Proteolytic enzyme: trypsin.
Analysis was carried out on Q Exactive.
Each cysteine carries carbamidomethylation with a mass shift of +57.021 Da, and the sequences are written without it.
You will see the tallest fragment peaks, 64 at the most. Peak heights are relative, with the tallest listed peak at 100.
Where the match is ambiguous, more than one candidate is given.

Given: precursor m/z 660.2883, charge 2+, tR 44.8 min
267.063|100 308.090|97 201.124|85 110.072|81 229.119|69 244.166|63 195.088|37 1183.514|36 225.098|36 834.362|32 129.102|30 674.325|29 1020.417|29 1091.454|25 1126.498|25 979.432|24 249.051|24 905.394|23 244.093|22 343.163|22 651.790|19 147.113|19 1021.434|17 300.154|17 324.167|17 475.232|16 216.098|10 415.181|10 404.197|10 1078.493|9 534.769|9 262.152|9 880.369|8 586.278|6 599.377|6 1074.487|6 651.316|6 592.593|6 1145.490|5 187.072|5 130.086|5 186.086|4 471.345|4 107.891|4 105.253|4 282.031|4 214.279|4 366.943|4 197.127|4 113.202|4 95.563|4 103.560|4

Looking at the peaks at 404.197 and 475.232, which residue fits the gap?
That is a gap of 71.035, so it matches alanine (A) (residue mass 71.037).

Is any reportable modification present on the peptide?
The answer is no.

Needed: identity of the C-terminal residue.
Residue: lysine (K).

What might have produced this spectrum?
DLADACAQACPK
Posterior probability: 99%
Next best: none found

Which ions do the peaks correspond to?
y1: 147.113
y2: 244.166
y3: 404.197
y4: 475.232
y6: 674.325
y7: 834.362
y8: 905.394
y9: 1020.417
y10: 1091.454
b2: 229.119
b3: 300.154
b4: 415.181
y1-H2O: 129.102
y1-NH3: 130.086
a2: 201.124

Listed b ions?
b2, b3 and b4.

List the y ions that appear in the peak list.
y1, y2, y3, y4, y6, y7, y8, y9 and y10.

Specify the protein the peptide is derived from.
Malate dehydrogenase, mitochondrial (8028863, B7PH44, Ixodes scapularis), residues 127 to 138.

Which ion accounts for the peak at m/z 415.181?
m/z 415.181 is labelled b4, which refers to the first 4 residues (DLAD), charge 1+.